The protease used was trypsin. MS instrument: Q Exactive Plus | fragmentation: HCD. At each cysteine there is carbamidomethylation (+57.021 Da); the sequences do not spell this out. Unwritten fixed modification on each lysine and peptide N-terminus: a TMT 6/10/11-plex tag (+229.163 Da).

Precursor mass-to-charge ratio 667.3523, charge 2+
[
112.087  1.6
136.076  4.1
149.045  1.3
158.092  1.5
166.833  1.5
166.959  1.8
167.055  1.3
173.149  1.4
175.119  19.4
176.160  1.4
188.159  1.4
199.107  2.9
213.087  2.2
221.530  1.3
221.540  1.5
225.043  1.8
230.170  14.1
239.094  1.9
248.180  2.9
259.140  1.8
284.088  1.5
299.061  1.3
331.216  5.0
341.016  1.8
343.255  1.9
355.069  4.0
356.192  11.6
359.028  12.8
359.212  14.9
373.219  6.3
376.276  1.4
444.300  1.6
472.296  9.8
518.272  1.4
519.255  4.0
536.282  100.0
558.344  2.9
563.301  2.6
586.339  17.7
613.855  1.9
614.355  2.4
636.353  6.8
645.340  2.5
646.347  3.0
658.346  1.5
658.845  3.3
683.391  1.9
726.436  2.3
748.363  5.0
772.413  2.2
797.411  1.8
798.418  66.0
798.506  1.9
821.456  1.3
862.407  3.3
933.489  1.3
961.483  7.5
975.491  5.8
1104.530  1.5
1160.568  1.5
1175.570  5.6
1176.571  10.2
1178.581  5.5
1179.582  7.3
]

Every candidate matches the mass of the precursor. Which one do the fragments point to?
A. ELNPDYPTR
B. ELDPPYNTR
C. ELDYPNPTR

(A)
In terms of matched b and y ions, the counts are 12 for A, 5 for B and 7 for C.

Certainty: 99%
Fragment matches: 112.087 (imm(R-NH3)) | 136.076 (imm(Y)) | 158.092 (y1-NH3) | 175.119 (y1) | 199.107 (internal-PT) | 213.087 (internal-PD) | 230.170 (tag ion) | 259.140 (y2-NH3) | 331.216 (a1) | 356.192 (y3-NH3) | 359.212 (b1) | 373.219 (y3) | 444.300 (a2) | 472.296 (b2) | 518.272 (y4-H2O) | 519.255 (y4-NH3) | 536.282 (y4) | 558.344 (a3) | 586.339 (b3) | 658.346 (prec-H2O++) | 683.391 (b4) | 748.363 (y6) | 798.418 (b5) | 862.407 (y7) | 933.489 (a6) | 961.483 (b6) | 975.491 (y8)